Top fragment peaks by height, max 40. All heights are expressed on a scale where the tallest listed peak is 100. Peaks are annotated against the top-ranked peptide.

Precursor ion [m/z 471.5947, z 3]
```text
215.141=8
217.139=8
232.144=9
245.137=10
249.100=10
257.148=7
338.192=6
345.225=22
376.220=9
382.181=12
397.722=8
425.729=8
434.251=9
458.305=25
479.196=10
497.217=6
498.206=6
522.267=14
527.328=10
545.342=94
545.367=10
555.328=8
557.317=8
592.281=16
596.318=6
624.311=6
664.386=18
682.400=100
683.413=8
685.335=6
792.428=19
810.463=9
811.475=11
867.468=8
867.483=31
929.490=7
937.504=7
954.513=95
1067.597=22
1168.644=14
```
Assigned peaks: 232.144 = y2; 345.225 = y3; 458.305 = y4; 545.342 = y5; 682.400 = y6; 810.463 = y7; 867.483 = y8; 954.513 = y9; 1067.597 = y10; 1168.644 = y11; 527.328 = y5-H2O; 664.386 = y6-H2O; 425.729 = y8-NH3++; 217.139 = a2; 215.141 = int(LT)
Best match: MLTLSGQHSIIGR
ID confidence: 99%
Molecular formula: C60H105N19O18S | Calculated monoisotopic mass: 1411.7606 Da | Precursor error: +1.2 ppm | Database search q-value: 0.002 | Observed mass: 1411.762 Da | Cleavage: one end was not made by the enzyme | Residues whose order the peaks leave open: M1-L2, G12-R13

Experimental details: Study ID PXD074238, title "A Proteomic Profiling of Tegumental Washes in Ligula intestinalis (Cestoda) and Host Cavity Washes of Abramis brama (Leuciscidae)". The proteins underwent trypsin digestion. Note that the instrument was timsTOF Pro.